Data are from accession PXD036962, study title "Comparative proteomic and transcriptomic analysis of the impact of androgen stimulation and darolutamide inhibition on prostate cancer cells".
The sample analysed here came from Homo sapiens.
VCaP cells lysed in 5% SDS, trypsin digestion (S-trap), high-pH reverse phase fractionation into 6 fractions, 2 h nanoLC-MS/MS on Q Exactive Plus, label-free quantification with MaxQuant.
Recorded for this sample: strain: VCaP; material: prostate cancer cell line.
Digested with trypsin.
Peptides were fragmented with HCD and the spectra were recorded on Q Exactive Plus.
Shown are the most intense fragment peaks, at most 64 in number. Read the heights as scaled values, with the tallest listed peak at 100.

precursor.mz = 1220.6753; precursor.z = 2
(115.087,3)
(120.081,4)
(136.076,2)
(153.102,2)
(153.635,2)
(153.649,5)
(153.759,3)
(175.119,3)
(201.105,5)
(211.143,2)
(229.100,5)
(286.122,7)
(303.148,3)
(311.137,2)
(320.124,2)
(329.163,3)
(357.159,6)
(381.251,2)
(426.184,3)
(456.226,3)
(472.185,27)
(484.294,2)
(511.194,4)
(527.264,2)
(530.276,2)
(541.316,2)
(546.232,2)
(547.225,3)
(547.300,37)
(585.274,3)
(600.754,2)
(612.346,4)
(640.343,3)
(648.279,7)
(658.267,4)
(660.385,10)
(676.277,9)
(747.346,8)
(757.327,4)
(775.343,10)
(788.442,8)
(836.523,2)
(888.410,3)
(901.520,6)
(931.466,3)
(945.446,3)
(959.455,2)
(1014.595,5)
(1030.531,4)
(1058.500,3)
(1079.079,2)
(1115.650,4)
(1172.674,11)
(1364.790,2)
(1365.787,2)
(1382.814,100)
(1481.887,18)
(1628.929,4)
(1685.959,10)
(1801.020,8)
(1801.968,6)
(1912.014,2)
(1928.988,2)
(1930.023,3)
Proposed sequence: LGLPMGADGFVPLGTLLQLPQFR (confidence 0.99)
Formula: C114H182N28O29S
Calculated mass: 2439.3348 Da
Error: +0.5 ppm
Bond coverage: 15 of 22
Protein match: tRNA 2'-phosphotransferase 1 (TRPT1, Q86TN4)
Protein positions: 46-68
Protein's organism: Homo sapiens
Precursor neutral mass: 2439.336 Da
Interpreted peaks: 175.119 (y1 +R), 547.300 (y4 +PQF), 660.385 (y5 +L), 788.442 (y6 +Q), 901.520 (y7 +L), 1014.595 (y8 +L), 1115.650 (y9 +T), 1172.674 (y10 +G), 1382.814 (y12 +PL), 1481.887 (y13 +V), 1628.929 (y14 +F), 1685.959 (y15 +G), 1801.020 (y16 +D), 1079.079 (y20^2), 381.251 (b4), 640.343 (b7 +MGA), 959.455 (b10 +DGF), 530.276 (y4-NH3), 1364.790 (y12-H2O), 1365.787 (y12-NH3), 1912.014 (y18-NH3), 153.102 (b2-H2O), 931.466 (a10), 201.105 (internal PM-CO), 211.143 (internal LP), 229.100 (internal PM), 286.122 (internal PMG), 320.124 (internal DGF), 357.159 (internal PMGA), 472.185 (internal PMGAD), 120.081 (F immonium)